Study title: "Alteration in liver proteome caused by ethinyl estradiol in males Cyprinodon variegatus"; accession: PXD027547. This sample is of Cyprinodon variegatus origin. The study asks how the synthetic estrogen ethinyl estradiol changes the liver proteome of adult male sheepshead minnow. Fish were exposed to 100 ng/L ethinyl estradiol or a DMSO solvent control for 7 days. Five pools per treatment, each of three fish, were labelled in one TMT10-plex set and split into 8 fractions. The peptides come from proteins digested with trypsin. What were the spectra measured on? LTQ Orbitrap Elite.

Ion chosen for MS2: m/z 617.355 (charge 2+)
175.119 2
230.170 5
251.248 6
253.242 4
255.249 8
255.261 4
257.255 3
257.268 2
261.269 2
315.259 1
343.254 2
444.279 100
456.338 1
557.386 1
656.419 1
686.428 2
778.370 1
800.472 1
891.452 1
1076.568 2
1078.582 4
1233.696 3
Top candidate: (+229.16)-LITENASTR
Reliability: 90%
Runners-up: none
PTMs: a TMT 6/10/11-plex tag on the N-terminus
Formula: C49[13C]4H93N14[15N]O18
Intensity explained: 14%
Protein match: Isocitrate dehydrogenase [NAD] subunit, mitochondrial (IDH3A, A0A3Q2C8Y4)
Protein positions: 170-178
Taxon: Cyprinodon variegatus
Order taken from the database: A6-T8
Identified fragments:
230.170 → tag ion
1233.696 → p
175.119 → y1
686.428 → b4
343.254 → b1
891.452 → y8
800.472 → b5
456.338 → b2
315.259 → a1
778.370 → y7
557.386 → b3